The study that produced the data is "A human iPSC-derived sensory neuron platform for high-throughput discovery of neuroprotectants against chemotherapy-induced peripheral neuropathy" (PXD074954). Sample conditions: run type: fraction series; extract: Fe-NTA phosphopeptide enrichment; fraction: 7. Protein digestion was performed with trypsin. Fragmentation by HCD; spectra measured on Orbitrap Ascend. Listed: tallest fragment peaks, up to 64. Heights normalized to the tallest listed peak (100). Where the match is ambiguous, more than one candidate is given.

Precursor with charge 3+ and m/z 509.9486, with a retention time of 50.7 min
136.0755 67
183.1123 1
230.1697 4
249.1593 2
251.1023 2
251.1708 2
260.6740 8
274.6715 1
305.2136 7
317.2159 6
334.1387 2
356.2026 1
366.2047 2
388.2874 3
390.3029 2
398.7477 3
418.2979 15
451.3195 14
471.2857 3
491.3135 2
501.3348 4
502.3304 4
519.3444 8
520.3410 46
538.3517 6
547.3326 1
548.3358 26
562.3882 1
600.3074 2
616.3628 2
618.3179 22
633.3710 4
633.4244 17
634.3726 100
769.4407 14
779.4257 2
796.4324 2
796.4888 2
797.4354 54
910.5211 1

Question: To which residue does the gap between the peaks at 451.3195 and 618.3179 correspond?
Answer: The gap equals 166.9984 and corresponds to serine (S) with phosphorylation, which has a residue mass of 166.9984.

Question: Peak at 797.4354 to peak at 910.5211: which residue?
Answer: That is a gap of 113.0857, so it matches leucine or isoleucine (L/I) (residue mass 113.0841).

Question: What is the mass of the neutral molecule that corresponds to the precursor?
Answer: 1526.824 Da [(m/z − 1.00728) × 3].

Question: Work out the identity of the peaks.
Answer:
- 451.3195: y_1
- 618.3179: y_2
- 366.2047: y_3^2+
- 418.2979: b_1
- 519.3444: b_2
- 634.3726: b_3
- 797.4354: b_4
- 910.5211: b_5
- 520.3410: y_2-98
- 600.3074: y_2-18
- 260.6740: y_2-98^2+
- 633.4244: y_3-98
- 317.2159: y_3-98^2+
- 796.4888: y_4-98
- 398.7477: y_4-98^2+
- 501.3348: b_2-18
- 616.3628: b_3-18
- 779.4257: b_4-18
- 390.3029: a_1
- 769.4407: a_4
- 136.0755: immonium Y
- 305.2136: whole tag

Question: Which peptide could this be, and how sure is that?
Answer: [TMTpro]-LTDYIS[Phospho]K[TMTpro] - 0.99

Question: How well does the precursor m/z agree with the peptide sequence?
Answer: Theory gives m/z 509.9487; the error is then -0.2 ppm.

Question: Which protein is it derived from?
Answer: PRA1 family protein 3 (ARL6IP5, O75915), residues 179 to 185.

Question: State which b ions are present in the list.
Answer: b1, b2, b3, b4 and b5.